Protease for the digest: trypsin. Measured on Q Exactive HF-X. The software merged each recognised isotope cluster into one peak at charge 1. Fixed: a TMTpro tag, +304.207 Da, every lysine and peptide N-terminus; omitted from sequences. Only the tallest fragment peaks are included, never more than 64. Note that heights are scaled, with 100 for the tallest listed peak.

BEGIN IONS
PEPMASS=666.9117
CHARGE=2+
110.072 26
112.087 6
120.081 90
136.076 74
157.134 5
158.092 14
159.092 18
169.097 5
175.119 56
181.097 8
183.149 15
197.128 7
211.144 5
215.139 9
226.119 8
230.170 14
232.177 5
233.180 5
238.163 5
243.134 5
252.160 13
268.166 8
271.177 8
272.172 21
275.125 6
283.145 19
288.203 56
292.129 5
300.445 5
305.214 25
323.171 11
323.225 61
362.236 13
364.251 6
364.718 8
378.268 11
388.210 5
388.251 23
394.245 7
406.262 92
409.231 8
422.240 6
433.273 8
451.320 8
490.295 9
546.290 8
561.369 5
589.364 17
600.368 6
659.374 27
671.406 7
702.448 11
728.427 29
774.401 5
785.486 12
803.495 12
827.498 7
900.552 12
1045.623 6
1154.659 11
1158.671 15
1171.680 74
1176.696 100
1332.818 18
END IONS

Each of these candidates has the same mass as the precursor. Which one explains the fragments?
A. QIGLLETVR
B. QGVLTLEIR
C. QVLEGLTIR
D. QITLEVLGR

B; QGVLTLEIR.

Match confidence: very strong, 99%
Ion assignments: 175.119 (y1), 288.203 (y2), 305.214 (tag ion), 1332.818 (precursor), 589.364 (b3), 158.092 (y1-NH3), 803.495 (b5), 900.552 (y8), 785.486 (b5-H2O), 702.448 (b4), 490.295 (b2), 433.273 (b1), 271.177 (y2-NH3), 1045.623 (b7), 112.087 (imm R-NH3), 561.369 (a3)